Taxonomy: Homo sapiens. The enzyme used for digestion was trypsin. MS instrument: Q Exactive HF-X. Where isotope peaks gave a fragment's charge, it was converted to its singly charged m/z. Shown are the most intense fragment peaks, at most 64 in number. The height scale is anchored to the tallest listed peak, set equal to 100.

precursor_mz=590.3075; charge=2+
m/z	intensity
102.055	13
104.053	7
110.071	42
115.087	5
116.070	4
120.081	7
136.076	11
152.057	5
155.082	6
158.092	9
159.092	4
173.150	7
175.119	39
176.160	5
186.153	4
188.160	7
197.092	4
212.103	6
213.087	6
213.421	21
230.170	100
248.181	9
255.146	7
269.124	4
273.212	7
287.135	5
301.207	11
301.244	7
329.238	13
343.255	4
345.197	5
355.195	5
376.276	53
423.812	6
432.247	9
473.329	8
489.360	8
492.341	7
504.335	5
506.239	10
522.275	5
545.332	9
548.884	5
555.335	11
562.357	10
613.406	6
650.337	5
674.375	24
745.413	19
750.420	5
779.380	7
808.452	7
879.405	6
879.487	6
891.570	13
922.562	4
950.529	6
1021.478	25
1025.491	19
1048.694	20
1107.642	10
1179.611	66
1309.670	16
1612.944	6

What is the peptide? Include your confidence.
(tmt)-AMIEAMER [99%]

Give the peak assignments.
{"y1": 175.119, "y4": 506.239, "y7": 879.405, "b1": 301.207, "b2": 432.247, "b3": 545.332, "b4": 674.375, "b5": 745.413, "y1-NH3": 158.092, "y2-NH3": 287.135, "a1": 273.212, "prec": 1179.611, "E immonium": 102.055, "M immonium": 104.053, "whole tag": 230.170}

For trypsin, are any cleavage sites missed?
Zero missed sites.

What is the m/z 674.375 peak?
The ion observed at m/z 674.375 is b4. It represents the first 4 residues (AMIE), charge 1+.

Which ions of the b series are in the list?
b1, b2, b3, b4 and b5.